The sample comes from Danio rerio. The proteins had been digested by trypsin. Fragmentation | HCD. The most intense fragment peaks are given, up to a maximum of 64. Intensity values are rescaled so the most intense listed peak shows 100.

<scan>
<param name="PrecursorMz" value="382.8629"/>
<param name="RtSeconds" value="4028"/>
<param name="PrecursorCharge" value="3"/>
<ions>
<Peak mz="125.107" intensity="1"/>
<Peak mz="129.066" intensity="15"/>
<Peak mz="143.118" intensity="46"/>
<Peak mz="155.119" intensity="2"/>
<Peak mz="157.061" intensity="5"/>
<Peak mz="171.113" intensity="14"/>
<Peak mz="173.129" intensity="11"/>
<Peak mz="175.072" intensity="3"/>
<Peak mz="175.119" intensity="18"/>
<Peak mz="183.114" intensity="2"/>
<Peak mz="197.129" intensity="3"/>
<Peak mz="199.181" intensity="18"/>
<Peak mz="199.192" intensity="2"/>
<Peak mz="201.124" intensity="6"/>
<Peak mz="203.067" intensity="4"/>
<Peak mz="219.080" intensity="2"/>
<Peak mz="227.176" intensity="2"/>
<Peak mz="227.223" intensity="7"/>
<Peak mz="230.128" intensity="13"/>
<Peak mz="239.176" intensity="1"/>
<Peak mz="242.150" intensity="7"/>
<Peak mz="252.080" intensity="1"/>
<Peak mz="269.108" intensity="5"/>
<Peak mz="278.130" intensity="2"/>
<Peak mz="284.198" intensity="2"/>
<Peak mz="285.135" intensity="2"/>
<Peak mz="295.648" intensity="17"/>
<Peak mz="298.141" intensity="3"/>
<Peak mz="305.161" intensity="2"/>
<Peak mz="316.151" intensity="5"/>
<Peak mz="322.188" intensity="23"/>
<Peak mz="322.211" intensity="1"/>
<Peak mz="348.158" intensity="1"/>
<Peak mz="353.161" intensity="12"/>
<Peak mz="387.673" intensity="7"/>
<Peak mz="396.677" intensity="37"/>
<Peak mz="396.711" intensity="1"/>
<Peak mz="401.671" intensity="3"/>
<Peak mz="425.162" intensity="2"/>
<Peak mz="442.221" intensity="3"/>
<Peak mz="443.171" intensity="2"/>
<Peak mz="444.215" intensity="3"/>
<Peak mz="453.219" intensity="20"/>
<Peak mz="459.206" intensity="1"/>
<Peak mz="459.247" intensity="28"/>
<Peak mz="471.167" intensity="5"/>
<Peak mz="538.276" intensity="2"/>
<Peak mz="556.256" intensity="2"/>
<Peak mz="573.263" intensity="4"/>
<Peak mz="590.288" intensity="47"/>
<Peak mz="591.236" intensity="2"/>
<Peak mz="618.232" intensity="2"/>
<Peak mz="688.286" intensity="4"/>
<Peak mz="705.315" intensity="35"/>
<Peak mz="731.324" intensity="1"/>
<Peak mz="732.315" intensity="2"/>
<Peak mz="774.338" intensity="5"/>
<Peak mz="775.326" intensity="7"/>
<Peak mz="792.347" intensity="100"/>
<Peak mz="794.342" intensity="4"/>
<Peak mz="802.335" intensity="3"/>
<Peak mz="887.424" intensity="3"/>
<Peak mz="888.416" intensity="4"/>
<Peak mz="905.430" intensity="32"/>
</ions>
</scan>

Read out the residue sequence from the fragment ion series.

The precursor, m/z 382.8629 with charge state 3+, has neutral mass 1145.567 Da.

Stepping through the y ions from the C-terminus, beginning from water plus a proton (19.018):
y1 175.119: +156.101 = R
y2 322.188: +147.069 = F
y3 459.247: +137.059 = H
y4 590.288: +131.041 = M
y5 705.315: +115.027 = D
y6 792.347: +87.032 = S
y7 905.430: +113.083 = L/I
Last y ion to whole peptide (MH+): 241.14 = possibly L/I + Q (order not shown)

b ions: N-terminus first, starting mass one proton (1.007):
b? 129.066: +128.059 = possibly Q, or A + G (order not shown)
b? 242.150: +113.084 = L/I

From these steps alone: (128.059 Da)LLSDMHFR. Read L as L or I.

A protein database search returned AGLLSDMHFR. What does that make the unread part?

AG accounts for the 128.059 gap (calc. 128.059).
The whole peptide comes to 1145.565 Da, against 1145.567 measured.

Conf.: high
Identified fragments: y1 175.119, y2 322.188, y3 459.247, y3++ 230.128, y4 590.288, y4++ 295.648, y5 705.315, y5++ 353.161, y6 792.347, y6++ 396.677, y7 905.430, y7++ 453.219, y9++ 538.276, b2 129.066, b3 242.150, y2-NH3 305.161, y3-NH3 442.221, y4-NH3 573.263, y5-NH3 688.286, y6-H2O 774.338, y6-NH3 775.326, y6-H2O++ 387.673, y7-H2O 887.424, y7-H2O++ 444.215, int. GL-CO 143.118, int. GL 171.113, int. LS-CO 173.129, int. SD-CO 175.072, int. LS-H2O 183.114, int. LL-CO 199.181, int. LS 201.124, int. SD 203.067, int. LL 227.176, int. MH 269.108, int. GLL 284.198, int. HF 285.135, int. LSD-H2O 298.141, int. LSD 316.151, int. SDMH 471.167